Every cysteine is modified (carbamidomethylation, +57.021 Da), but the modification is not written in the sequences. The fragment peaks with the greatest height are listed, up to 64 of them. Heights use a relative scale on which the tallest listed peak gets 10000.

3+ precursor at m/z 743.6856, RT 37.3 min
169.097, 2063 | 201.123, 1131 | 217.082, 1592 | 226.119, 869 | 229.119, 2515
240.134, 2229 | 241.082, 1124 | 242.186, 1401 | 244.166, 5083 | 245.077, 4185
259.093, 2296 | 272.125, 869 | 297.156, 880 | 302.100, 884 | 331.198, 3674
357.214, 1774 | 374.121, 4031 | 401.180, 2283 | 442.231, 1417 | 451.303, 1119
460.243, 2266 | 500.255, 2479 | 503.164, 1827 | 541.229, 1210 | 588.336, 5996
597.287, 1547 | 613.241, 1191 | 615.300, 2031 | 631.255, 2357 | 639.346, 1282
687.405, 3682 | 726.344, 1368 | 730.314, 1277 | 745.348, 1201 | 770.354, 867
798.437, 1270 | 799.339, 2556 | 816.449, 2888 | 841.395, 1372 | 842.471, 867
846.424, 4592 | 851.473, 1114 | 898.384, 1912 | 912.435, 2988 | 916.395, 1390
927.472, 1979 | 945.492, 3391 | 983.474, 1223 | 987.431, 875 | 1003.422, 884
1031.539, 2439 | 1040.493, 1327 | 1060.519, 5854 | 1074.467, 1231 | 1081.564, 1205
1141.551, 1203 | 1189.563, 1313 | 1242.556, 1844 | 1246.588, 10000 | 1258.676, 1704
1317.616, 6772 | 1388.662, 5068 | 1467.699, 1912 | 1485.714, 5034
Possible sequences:
  LKDEEEPAAGEDEEVKESPK (0.99)
Mods: none; Formula: C93H149N23O40; Monoisotopic mass: 2228.0332 Da; Share of listed intensity explained: 71%; Bonds covered: 16 of 19; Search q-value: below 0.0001; Observed mass: 2228.035 Da; Residues the ladder does not order: L1-K2, P19-K20
Fragment annotation:
1246.588  y11
1317.616  y12
588.336  y5
1060.519  y9
244.166  y2
1388.662  y13
1485.714  y14
245.077  internal-DE
374.121  internal-DEE
687.405  y6
331.198  y3
945.492  y8
912.435  b8
816.449  y7
229.119  internal-EV
259.093  internal-EE
460.243  y4
240.134  internal-PAA
169.097  internal-PA
615.300  b5
1467.699  y14-H2O
503.164  internal-DEEE
357.214  b3
217.082  internal-ES
597.287  b5-H2O
442.231  y4-H2O
242.186  b2
841.395  b7
1040.493  b10
1189.563  y10
798.437  y7-H2O
983.474  b9
541.229  internal-PAAGED
201.123  internal-EV-CO
241.082  internal-EE-H2O
302.100  internal-GED
297.156  internal-PAAG

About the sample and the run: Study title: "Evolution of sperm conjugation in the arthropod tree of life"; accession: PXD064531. Sample conditions: organism: Cuerna striata; material: spermatostyles (pooled from several males); extract: SDS-PAGE gel slice, in-gel tryptic digest; fraction: gel slice 2. Protease used: trypsin. The instrument was Orbitrap Fusion Lumos.